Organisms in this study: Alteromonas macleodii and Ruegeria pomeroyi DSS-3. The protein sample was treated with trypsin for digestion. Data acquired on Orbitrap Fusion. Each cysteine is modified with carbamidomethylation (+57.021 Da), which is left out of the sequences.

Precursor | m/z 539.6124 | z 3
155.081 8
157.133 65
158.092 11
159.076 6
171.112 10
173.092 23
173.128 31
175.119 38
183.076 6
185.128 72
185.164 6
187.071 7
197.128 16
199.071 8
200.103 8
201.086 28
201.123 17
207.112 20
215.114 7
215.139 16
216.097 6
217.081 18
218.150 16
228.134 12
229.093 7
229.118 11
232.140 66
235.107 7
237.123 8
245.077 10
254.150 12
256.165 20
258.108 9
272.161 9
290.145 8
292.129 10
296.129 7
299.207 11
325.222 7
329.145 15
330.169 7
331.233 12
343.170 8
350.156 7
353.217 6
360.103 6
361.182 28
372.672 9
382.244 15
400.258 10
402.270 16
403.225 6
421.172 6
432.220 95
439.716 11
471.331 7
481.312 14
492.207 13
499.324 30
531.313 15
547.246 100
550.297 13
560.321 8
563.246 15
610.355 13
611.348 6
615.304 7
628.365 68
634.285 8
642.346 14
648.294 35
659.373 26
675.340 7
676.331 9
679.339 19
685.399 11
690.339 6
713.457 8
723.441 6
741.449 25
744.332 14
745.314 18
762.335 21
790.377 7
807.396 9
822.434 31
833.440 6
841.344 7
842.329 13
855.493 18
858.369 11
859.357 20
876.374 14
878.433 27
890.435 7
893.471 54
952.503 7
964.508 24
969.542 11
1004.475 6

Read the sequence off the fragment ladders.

Given a precursor m/z of 539.6124 and a charge of 3+, the neutral mass equals 1615.815 Da.

y series read C-terminus first; origin at water plus a proton (19.018):
y1 175.119: +156.101 = R
y2 232.140: +57.021 = G
y3 361.182: +129.042 = E
y4 432.220: +71.038 = A
y5 547.246: +115.026 = D
y6 648.294: +101.048 = T
y7 762.335: +114.041 = N
y8 876.374: +114.039 = N
From the last y ion to the intact peptide (MH+): 740.45 = a gap (residues unknown)

b series, reading in from the N-terminus, initial value a proton (1.007):
b(n) 299.207: +298.200 = a gap (residues unknown)
b(n) 400.258: +101.051 = T
b(n) 499.324: +99.066 = V
b(n) 628.365: +129.041 = E
b(n) 741.449: +113.084 = L/I
b(n) 855.493: +114.044 = N
b(n) 969.542: +114.049 = N

These steps get as far as [298.200 Da]TVELNNTDAEGR, leaving the gaps open. L stands for leucine or isoleucine, which have the same mass.

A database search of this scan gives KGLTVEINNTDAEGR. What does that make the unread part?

KGL accounts for the 298.200 gap (calc. 298.200).
Total: 1615.817 Da calculated, 1615.815 Da from the precursor.

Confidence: 0.99
Marked peaks: 158.092 [y1-NH3], 159.076 [internal-DA-CO], 171.112 [internal-GL], 173.092 [internal-AE-CO], 173.128 [internal-TV-CO], 175.119 [y1], 183.076 [internal-AE-H2O], 187.071 [internal-DA], 197.128 [internal-LT-H2O], 199.071 [internal-TD-H2O], 201.086 [internal-AE], 201.123 [internal-TV], 215.114 [y2-NH3], 215.139 [internal-LT], 216.097 [internal-NT], 217.081 [internal-TD], 228.134 [internal-IN], 229.093 [internal-NN], 229.118 [internal-VE], 232.140 [y2], 254.150 [internal-GLT-H2O], 258.108 [internal-AEG], 272.161 [internal-GLT], 299.207 [b3], 343.170 [y3-H2O], 361.182 [y3], 382.244 [b4-H2O], 400.258 [b4], 432.220 [y4], 471.331 [a5], 481.312 [b5-H2O], 499.324 [b5], 547.246 [y5], 610.355 [b6-H2O], 628.365 [b6], 648.294 [y6], 713.457 [a7], 723.441 [b7-H2O], 741.449 [b7], 744.332 [y7-H2O], 745.314 [y7-NH3], 762.335 [y7], 855.493 [b8], 858.369 [y8-H2O], 859.357 [y8-NH3], 876.374 [y8], 952.503 [b9-NH3], 969.542 [b9]
Another precursor seems to contribute: LAAYQEAIAK (2+), giving 185.128 [b2], 218.150 [y2], 256.165 [b3], 331.233 [y3], 402.270 [y4], 531.313 [y5], 659.373 [y6], 676.331 [b6], 822.434 [y7], 893.471 [y8], 964.508 [y9]